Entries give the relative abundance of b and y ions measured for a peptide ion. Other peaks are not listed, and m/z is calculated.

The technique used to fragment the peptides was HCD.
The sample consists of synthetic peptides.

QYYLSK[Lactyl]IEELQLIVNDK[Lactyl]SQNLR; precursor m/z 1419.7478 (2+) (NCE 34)
175.119 466 y1+
288.203 117 y2+
292.129 406 b2+
402.246 199 y3+
455.193 619 b3+
530.305 107 y4+
617.337 373 y5+
817.453 999 y6+
932.480 167 y7+
1046.522 680 y8+
1145.591 708 y9+
1258.675 585 y10+
1371.759 521 y11+
1499.818 290 y12+
1612.902 163 y13+
1741.944 231 y14+
1870.987 129 y15+

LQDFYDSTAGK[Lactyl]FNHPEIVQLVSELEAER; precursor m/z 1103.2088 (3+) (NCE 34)
175.119 850 y1+
242.150 706 b2+
357.177 999 b3+
375.199 326 y3+
504.241 161 y4+
504.245 161 b4+
617.325 211 y5+
746.368 151 y6+
833.400 324 y7+
932.468 200 y8+
1045.552 375 y9+
1134.087 190 y19++
1173.611 246 y10+
1220.129 143 y21++
1272.679 236 y11+
1281.629 151 b22++
1611.859 779 y14+
1748.918 224 y15+

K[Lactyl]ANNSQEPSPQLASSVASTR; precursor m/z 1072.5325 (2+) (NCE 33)
175.119 66 y1+
272.160 63 b2+
276.167 33 y2+
363.199 91 y3+
386.203 101 b3+
434.236 102 y4+
500.246 59 b4+
533.304 27 y5+
587.278 69 b5+
620.336 83 y6+
707.368 125 y7+
715.337 23 b6+
778.405 167 y8+
779.397 32 y15++
844.380 45 b7+
891.489 96 y9+
1019.548 23 y10+
1028.464 19 b9+
1116.601 269 y11+
1203.633 59 y12+
1300.686 999 y13+
1429.728 206 y14+
1557.787 73 y15+
1644.819 48 y16+
1758.862 21 y17+